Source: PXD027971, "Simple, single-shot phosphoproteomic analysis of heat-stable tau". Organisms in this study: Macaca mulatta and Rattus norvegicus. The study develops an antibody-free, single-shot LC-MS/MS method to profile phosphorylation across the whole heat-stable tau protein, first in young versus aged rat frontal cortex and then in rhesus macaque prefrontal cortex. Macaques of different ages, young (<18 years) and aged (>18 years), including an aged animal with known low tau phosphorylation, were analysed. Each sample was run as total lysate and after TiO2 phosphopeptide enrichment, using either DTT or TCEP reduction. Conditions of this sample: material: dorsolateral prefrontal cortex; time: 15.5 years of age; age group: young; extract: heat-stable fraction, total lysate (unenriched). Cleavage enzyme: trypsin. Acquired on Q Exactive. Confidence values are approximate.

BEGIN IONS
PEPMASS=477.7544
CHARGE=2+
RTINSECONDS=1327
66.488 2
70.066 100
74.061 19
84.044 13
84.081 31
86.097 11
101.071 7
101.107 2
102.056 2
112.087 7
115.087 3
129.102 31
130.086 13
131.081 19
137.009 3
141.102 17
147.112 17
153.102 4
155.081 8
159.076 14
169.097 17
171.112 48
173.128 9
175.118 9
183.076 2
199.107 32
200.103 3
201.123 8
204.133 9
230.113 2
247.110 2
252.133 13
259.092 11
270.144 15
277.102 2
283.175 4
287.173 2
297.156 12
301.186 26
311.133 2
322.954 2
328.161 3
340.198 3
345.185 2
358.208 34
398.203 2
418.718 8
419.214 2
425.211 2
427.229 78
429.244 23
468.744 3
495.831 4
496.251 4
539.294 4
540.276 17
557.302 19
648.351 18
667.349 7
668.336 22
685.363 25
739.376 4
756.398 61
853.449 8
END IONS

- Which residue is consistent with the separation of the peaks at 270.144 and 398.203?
  The gap is 128.059, which matches glutamine (Q), residue mass 128.059.

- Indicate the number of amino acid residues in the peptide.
  A total of 10 residues.

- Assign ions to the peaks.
  147.112 y1, 204.133 y2, 301.186 y3, 358.208 y4, 429.244 y5, 557.302 y6, 685.363 y7, 756.398 y8, 853.449 y9, 427.229 y9^2, 199.107 b2, 270.144 b3, 398.203 b4, 129.102 y1-18, 130.086 y1-17, 283.175 y3-18, 340.198 y4-18, 540.276 y6-17, 668.336 y7-17, 739.376 y8-17, 418.718 y9-17^2, 252.133 b3-18, 74.061 a1, 171.112 a2, 468.744 p-18^2, 141.102 int. PA-28, 155.081 int. GP, 169.097 int. PA, 200.103 int. AQ, 297.156 int. PAQ, 328.161 int. AQQ, 425.211 int. PAQQ, 496.251 int. PAQQA, 70.066 Imm-P, 84.044 Imm-Q-17, 84.081 Imm-K-17, 101.071 Imm-Q, 101.107 Imm-K

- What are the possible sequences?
  TPAQQAGPGK
Reliability: 0.99